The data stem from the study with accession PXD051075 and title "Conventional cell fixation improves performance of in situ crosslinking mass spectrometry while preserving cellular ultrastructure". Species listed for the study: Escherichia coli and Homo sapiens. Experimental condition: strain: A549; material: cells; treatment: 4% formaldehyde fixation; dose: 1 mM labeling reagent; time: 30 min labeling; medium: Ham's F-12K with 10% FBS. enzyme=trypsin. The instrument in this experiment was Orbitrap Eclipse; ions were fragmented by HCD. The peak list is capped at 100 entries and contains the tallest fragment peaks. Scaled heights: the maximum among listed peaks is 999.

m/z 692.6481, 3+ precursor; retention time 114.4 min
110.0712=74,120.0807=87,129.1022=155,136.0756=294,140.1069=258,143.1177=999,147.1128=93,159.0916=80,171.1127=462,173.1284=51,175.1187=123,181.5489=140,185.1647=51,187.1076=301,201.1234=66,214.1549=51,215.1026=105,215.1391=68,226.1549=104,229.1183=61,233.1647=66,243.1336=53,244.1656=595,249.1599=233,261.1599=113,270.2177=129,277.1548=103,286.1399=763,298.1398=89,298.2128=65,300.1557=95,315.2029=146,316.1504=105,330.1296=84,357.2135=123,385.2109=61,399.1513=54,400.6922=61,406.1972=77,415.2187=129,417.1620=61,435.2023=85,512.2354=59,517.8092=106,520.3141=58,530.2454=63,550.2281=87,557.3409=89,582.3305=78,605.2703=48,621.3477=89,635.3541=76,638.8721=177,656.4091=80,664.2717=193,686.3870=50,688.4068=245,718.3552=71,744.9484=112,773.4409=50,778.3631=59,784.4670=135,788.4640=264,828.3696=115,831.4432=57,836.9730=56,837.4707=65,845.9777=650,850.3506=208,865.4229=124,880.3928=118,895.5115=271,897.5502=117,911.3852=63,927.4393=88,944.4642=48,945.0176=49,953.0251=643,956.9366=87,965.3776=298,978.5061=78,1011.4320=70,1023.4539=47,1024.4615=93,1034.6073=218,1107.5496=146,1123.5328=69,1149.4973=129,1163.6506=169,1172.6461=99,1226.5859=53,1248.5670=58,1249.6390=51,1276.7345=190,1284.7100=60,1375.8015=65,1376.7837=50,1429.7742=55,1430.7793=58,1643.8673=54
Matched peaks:
* 175.1187 = y1 +R
* 435.2023 = y3 +ME
* 550.2281 = y4 +D
* 664.2717 = y5 +N
* 850.3506 = y6 +W
* 965.3776 = y7 +D
* 1149.4973 = y8 +K(+56.03)
* 1248.5670 = y9 +V
* 778.3631 = y12 2+ +HGI
* 956.9366 = y15 2+ +PME
* 828.3696 = b7
* 927.4393 = b8 +V
* 1226.5859 = b10 +K(+56.03)D
* 417.1620 = y6-NH3 2+
* 110.0712 = imm H
* 136.0756 = imm Y
* 159.0916 = imm W
Hits:
- YPMEHGIVK(+56.03)DWNDMER	40%
Measured neutral mass: 2074.922 Da